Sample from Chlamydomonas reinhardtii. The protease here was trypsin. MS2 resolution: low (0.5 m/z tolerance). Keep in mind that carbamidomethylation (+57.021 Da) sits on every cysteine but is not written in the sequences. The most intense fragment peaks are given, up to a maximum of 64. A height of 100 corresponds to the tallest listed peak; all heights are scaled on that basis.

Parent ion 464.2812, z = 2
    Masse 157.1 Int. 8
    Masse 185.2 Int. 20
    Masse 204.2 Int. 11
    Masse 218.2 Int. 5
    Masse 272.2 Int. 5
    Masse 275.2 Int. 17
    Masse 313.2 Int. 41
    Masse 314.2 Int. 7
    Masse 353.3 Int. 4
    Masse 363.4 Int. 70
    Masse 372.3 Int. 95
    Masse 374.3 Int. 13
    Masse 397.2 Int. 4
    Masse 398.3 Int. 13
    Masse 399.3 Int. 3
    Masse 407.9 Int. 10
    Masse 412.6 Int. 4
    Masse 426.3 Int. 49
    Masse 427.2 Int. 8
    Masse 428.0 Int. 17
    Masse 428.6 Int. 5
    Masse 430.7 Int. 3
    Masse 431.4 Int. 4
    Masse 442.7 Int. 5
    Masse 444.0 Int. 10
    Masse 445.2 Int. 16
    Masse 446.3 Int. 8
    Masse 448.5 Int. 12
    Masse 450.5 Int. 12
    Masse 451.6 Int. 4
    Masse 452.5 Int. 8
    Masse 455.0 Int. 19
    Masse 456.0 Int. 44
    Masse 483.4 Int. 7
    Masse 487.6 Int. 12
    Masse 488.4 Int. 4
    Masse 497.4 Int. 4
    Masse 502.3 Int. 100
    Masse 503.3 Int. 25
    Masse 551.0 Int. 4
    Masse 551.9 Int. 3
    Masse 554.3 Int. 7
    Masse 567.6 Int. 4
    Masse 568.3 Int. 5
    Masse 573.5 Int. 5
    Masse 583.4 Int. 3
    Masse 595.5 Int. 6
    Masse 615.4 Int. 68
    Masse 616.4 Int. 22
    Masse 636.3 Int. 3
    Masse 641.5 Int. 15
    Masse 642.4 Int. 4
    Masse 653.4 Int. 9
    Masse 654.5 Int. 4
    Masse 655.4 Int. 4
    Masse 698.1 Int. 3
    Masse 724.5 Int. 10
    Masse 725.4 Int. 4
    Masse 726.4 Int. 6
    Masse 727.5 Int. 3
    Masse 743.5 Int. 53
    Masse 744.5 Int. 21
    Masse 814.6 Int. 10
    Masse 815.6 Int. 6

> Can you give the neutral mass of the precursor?
Evaluating 2 × (m/z − 1.00728) gives 926.548 Da.

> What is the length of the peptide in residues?
Number of residues: 10.

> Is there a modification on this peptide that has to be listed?
Modifications to report: none.

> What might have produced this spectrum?
1. LAQLGAVAGK, 0.99

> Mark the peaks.
  157.1 a_2
  185.2 b_2
  204.2 y_2
  275.2 y_3
  313.2 b_3
  372.3 y_8++
  374.3 y_4
  398.3 a_4
  407.9 y_9++
  426.3 b_4
  445.2 y_5
  483.4 b_5
  502.3 y_6
  503.3 y_6 isotope
  554.3 b_6
  615.4 y_7
  616.4 y_7 isotope
  636.3 b_7-NH3
  653.4 b_7
  654.5 b_7 isotope
  724.5 b_8
  725.4 b_8 isotope
  726.4 y_8-NH3
  727.5 y_8-NH3 isotope
  743.5 y_8
  744.5 y_8 isotope
  814.6 y_9
  815.6 y_9 isotope